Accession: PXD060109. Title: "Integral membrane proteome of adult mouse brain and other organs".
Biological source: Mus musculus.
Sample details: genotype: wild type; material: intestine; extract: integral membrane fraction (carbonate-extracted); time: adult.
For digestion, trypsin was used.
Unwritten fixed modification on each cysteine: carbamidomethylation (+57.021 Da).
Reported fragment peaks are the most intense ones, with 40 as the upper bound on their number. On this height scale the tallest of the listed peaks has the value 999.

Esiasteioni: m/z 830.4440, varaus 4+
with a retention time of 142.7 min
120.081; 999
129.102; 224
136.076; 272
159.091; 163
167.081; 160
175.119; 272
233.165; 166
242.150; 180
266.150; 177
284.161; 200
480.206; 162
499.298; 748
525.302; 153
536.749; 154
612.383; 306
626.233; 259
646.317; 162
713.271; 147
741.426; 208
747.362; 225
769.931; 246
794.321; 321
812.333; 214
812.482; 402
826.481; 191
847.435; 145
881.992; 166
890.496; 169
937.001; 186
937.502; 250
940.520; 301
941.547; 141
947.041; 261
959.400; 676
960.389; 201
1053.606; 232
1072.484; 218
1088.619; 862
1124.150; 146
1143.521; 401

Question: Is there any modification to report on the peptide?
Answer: No modification to report.

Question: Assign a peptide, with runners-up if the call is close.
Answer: DCHNVSVFLAPSVLQLLEDKLQAELPVGAR
Conf.: near certain, 99%
Competing matches: n/a

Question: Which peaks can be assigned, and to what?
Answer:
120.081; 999 imm(F)
129.102; 224 ?
136.076; 272 ?
159.091; 163 ?
167.081; 160 ?
175.119; 272 y1
233.165; 166 ?
242.150; 180 int. LQ
266.150; 177 int. PSV-H2O
284.161; 200 int. PSV
480.206; 162 b8++
499.298; 748 y5
525.302; 153 int. PSVLQ
536.749; 154 b9++
612.383; 306 y6
626.233; 259 b5
646.317; 162 ?
713.271; 147 b6
741.426; 208 y7
747.362; 225 ?
769.931; 246 y14++
794.321; 321 b7-H2O
812.333; 214 b7
812.482; 402 ?
826.481; 191 y15++
847.435; 145 ?
881.992; 166 y16-NH3++
890.496; 169 y16++
937.001; 186 ?
937.502; 250 ?
940.520; 301 y9
941.547; 141 ?
947.041; 261 y17++
959.400; 676 b8
960.389; 201 ?
1053.606; 232 y10
1072.484; 218 b9
1088.619; 862 y20++
1124.150; 146 y21++
1143.521; 401 b10